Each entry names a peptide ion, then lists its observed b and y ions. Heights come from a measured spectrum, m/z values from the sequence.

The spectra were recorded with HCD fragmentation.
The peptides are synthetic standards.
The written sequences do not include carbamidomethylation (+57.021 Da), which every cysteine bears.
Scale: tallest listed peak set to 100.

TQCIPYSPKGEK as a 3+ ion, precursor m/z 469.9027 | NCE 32
147.113 14 y1+
230.114 42 b2+
276.155 1 y2+
279.666 9 y5++
323.182 5 y6++
333.177 13 y3+
390.144 13 b3+
404.714 3 y7++
453.240 100 y8++
461.272 7 y4+
503.228 5 b4+
509.782 6 y9++
558.325 48 y5+
589.797 1 y10++
600.281 3 b5+
645.357 42 y6+
808.420 22 y7+
905.473 87 y8+
1018.557 1 y9+

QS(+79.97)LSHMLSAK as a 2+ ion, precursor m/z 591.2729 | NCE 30
147.113 85 y1+
218.150 50 y2+
296.064 9 b2+
305.182 100 y3+
343.686 30 y6++
387.202 37 y7++
418.266 55 y4+
443.744 23 y8++
549.307 76 y5+
686.365 57 y6+
773.397 69 y7+
886.482 41 y8+
1035.433 4 b9+

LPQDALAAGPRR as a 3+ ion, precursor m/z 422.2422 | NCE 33
175.119 11 y1+
211.144 3 b2+
243.151 2 y4++
278.669 2 y5++
314.188 9 y6++
370.730 8 y7++
406.248 53 y8++
428.273 2 y3+
463.762 77 y9++
485.294 3 y4+
525.267 2 b5+
527.791 100 y10++
556.331 4 y5+
576.318 47 y11++
627.369 7 y6+
740.453 2 y7+
811.490 2 y8+
926.517 2 y9+

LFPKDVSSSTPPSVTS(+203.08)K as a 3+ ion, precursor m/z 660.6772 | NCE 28
147.113 7 y1+
261.160 70 b2+
459.743 96 y7++
531.777 16 b10++
601.334 8 b5+
700.403 24 b6+
772.404 7 b15++
787.435 7 b7+
821.425 31 y6+
860.436 23 y15++
874.467 15 b8+
918.478 100 y7+
961.499 7 b9+
1062.547 51 b10+

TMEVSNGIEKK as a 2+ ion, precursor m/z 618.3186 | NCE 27
147.113 11 y1+
233.095 49 b2+
275.208 15 y2+
362.138 51 b3+
404.250 8 y3+
437.753 2 y8++
461.206 9 b4+
502.275 32 y9++
567.795 24 y10++
574.356 8 y5+
688.399 10 y6+
775.431 65 y7+
874.499 52 y8+
1003.542 100 y9+